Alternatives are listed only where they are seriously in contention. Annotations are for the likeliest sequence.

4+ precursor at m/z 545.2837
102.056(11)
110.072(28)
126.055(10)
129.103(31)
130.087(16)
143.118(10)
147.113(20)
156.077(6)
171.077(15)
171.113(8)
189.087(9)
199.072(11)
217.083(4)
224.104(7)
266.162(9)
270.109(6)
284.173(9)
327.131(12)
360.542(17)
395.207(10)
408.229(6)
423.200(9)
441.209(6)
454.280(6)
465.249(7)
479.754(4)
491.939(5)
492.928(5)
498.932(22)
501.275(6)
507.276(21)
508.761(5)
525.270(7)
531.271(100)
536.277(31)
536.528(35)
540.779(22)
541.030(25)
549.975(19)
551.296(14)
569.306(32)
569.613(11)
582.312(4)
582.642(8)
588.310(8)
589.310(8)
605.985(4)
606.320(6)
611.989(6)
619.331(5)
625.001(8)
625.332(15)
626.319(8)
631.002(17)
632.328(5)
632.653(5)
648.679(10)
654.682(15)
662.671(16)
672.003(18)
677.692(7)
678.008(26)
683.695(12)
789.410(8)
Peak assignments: 147.11 y1 | 284.17 y2 | 454.28 y4 | 569.31 y5 | 549.98 y14+++ | 631.00 y17+++ | 654.68 y18+++ | 683.70 y19+++ | 217.08 b2 | 498.93 b14+++ | 678.01 b19+++ | 129.10 y1-H2O | 130.09 y1-NH3 | 266.16 y2-H2O | 551.30 y5-H2O | 199.07 b2-H2O | 270.11 b3-H2O | 327.13 b4-H2O | 102.06 a1 | 189.09 a2 | 540.78 p-H2O++++ | 541.03 p-NH3++++ | 143.12 internal VA-CO | 171.11 internal VA | 423.20 internal DVAH | 110.07 Imm-H
First choice: ESAGADTRPTVRPRN[Deamidated]DVAHK (98%)
Calculated mass: 2177.0937 Da
Explained intensity: 47%
Cleavages seen: 9 of 19
From protein: NADH dehydrogenase [ubiquinone] iron-sulfur protein 3, mitochondrial (NDUFS3, O75489)
Position in protein: 37-56
Organism: Homo sapiens

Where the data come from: Species sampled: Homo sapiens. Recorded for this sample: method: Q Exactive, LC-MS/MS. Digestion: trypsin. Method used for fragmentation: HCD.